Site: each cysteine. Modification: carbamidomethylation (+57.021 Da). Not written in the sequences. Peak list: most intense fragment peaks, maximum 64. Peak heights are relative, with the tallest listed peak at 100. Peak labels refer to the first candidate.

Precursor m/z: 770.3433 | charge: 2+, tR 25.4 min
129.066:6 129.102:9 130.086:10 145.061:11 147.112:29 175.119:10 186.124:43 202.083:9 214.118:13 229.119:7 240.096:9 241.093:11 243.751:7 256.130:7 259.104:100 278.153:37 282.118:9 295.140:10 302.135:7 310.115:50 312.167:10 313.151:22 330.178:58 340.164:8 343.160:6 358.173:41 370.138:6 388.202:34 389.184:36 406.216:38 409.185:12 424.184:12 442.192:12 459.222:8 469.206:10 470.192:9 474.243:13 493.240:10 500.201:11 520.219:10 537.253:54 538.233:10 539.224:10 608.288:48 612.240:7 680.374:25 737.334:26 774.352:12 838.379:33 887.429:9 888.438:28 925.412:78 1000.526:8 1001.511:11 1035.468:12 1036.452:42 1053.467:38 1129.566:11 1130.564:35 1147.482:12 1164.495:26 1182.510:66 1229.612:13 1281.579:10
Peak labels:
129.102	y1-H2O
130.086	y1-NH3
145.061	b2
147.112	y1
186.124	int(NV-CO)
202.083	int(SN)
214.118	int(NV)
229.119	int(VE)
241.093	b3-H2O
259.104	b3
278.153	y2
302.135	int(TEA)
330.178	a4
340.164	b4-H2O
343.160	int(NVE)
358.173	b4
388.202	y3-H2O
389.184	y3-NH3
406.216	y3
469.206	b5-H2O
470.192	b5-NH3
537.253	y4
608.288	y5
737.334	y6
838.379	y7
925.412	y8
1035.468	y9-H2O
1036.452	y9-NH3
1053.467	y9
1164.495	y10-H2O
1182.510	y10
1281.579	y11
Candidates:
* GSNVEQSTEAMQMK: 0.99
Modified residues: none
Theoretical neutral mass: 1538.6705 Da
Precursor error: +1.0 ppm
Order taken from the database: G1-S2

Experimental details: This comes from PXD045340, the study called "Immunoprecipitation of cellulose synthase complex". Material from Arabidopsis thaliana was analysed. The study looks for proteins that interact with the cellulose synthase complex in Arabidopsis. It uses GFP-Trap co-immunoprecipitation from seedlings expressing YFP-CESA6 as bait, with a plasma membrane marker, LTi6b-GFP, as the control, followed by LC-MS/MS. Sample conditions: material: seedlings; genotype: expressing LTi6b-GFP; treatment: control bait LTi6b-GFP; time: 10 days old; extract: GFP-Trap immunoprecipitation, on-bead trypsin digest. Proteins were subjected to digestion with trypsin. The spectra come from Q Exactive, and fragmentation was by HCD.